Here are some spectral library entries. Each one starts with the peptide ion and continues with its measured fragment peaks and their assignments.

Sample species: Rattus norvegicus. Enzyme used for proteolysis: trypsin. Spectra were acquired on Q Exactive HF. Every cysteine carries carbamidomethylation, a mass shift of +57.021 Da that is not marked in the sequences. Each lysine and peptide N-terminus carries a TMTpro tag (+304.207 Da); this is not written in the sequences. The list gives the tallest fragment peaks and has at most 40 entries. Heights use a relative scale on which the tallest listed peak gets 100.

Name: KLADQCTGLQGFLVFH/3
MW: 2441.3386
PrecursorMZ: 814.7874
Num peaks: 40
110.071 36 imm(H)
120.081 31 imm(F)
136.076 9
156.077 87 y1
230.170 6
250.119 8
285.135 14 y2-H2O
303.146 43 y2
402.214 8 y3
686.348 7
719.389 6 y6
737.517 8 b1
850.601 6 b2
879.540 6
921.638 7 b3
1036.665 32 b4
1164.724 13 b5
1296.761 7 a6
1324.755 17 b6
1425.802 18 b7
1464.812 14 b8-H2O
1482.824 74 b8
1567.915 20 a9
1595.908 61 b9
1612.933 9
1695.975 7 a10
1723.966 47 b10
1736.995 8
1762.964 10 b11-H2O
1770.932 6
1780.987 100 b11
1883.034 10
1900.062 35 a12
1911.034 8 b12-NH3
1928.056 44 b12
2041.142 18 b13
2272.236 9
2281.208 6
2285.228 12
2442.351 8 precursor
Posterior probability: 0.99

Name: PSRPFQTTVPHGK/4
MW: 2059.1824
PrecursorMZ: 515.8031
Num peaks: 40
110.071 43 imm(H)
166.061 7
207.124 12 int PH-CO
230.170 8
235.119 17 int PH
305.215 14 whole tag
323.225 59
341.193 12 int SRP
388.288 9
451.320 14 y1
508.341 95 y2
645.401 48 b3
655.385 21
713.372 13
724.443 9 b4-H2O
742.453 42 b4
796.410 17
879.446 7
897.458 11
968.531 8
1118.628 14 b7
1130.614 9
1134.629 22
1163.623 22
1175.650 22
1191.683 30 a8
1201.666 43 b8-H2O
1219.676 100 b8
1274.720 9
1290.748 71 a9
1300.731 12 b9-H2O
1318.745 88 b9
1524.865 10 a11
1552.857 10 b11
1738.914 10
1746.943 7
1750.952 6
1903.066 55
2042.168 6
2060.189 31 precursor
Posterior probability: 0.99

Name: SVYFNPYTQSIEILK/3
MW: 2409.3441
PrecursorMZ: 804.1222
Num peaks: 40
120.081 10 imm(F)
136.076 5 imm(Y)
189.087 4
214.119 4
233.128 9
261.120 10
270.145 5
299.135 6
344.161 9 int PYT-H2O
362.171 6 int PYT
451.320 35 y1
491.315 9 b2
559.249 4
564.404 34 y2
654.378 24 b3
677.488 16 y3
788.521 5 y4-H2O
801.446 31 b4
806.530 31 y4
835.396 8
887.495 6 a5
914.487 5
915.489 100 b5
919.614 6 y5
1006.645 7 y6
1007.444 19
1012.543 10 b6
1106.513 28
1130.584 4
1147.612 4 a7
1158.579 4 b7-NH3
1175.605 15 b7
1205.580 7
1213.545 19
1276.653 11 b8
1298.635 12
1319.624 11
1326.630 7
1473.730 8 b10-H2O
1491.745 5 b10
Posterior probability: 0.99